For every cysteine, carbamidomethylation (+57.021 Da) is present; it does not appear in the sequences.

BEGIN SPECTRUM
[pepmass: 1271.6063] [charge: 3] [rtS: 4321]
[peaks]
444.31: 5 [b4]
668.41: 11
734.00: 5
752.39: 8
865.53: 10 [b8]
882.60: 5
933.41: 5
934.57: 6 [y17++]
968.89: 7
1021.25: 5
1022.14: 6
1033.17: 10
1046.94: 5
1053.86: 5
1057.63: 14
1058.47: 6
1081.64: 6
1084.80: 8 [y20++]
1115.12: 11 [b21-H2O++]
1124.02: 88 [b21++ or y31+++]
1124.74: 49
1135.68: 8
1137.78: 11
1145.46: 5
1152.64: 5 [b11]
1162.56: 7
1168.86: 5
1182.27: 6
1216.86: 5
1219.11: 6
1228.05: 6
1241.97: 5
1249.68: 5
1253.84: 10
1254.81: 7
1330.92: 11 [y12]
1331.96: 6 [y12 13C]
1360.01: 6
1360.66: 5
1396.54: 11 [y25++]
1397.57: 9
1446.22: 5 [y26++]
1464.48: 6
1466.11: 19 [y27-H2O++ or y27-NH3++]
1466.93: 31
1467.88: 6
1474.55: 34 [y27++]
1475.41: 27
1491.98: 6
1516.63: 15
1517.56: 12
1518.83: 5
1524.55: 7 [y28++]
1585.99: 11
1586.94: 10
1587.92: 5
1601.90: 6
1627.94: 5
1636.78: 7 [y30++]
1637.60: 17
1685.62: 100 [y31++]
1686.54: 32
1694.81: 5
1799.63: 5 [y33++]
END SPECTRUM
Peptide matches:
1. SQDLPPQVGVMVEYTGEDTEAVHGVCLQ[Deamidated]IAAMNPR | 0.40
2. SQDLPPQVGVMVEYTGEDTEAVHGVCLQIAAMN[Deamidated]PR | 0.35
3. another sequence or form | 0.25
These differ only in where the modification sits.

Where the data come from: organism=Cutibacterium granulosum DSM 20700. The digestion used trypsin. Spectra were recorded on Orbitrap Fusion Lumos using CID fragmentation. Expect fragment mass errors of up to 0.5 m/z.